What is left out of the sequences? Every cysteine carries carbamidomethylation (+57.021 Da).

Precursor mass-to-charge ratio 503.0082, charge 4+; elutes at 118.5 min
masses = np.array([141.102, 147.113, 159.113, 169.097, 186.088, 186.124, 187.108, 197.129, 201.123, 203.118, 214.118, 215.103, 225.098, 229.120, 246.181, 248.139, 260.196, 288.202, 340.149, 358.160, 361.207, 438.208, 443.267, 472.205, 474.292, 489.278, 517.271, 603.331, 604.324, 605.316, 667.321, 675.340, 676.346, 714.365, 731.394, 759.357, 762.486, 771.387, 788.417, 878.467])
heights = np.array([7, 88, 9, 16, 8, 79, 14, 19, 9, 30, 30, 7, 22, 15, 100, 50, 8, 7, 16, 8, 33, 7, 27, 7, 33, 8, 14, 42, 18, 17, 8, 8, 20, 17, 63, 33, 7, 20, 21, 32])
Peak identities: 147.113 (y1) | 246.181 (y2) | 361.207 (y3) | 474.292 (y4) | 603.331 (y5) | 731.394 (y6) | 788.417 (y7) | 214.118 (b2) | 438.208 (b4) | 759.357 (b7) | 714.365 (y6-17) | 771.387 (y7-17) | 186.124 (a2) | 159.113 (int(VS-28)) | 169.097 (int(VS-18)) | 186.088 (int(GQ)) | 187.108 (int(VS)) | 201.123 (int(LS)) | 215.103 (int(DV)) | 225.098 (int(SH)) | 229.120 (int(ID)) | 340.149 (int(EID-18)) | 358.160 (int(EID))
ID: NVSHPSHYLSVGQEIDVK - 0.99
Modifications: none | Formula: C88H137N25O29 | Theoretical neutral mass: 2008.0014 Da | Precursor mass error: +1.1 ppm | Backbone bonds with an ion: 10 of 17 | Source protein: Small ribosomal subunit protein bS1 (rpsA, Q9ZKF6) | Precursor neutral mass: 2008.004 Da | Order taken from the database: N1-V2, S3-H4, P5-H7, Y8-V11

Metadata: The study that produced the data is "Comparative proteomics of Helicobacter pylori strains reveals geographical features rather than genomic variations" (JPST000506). Conditions of this sample: organism: Helicobacter pylori. Enzymatic digestion was performed using trypsin.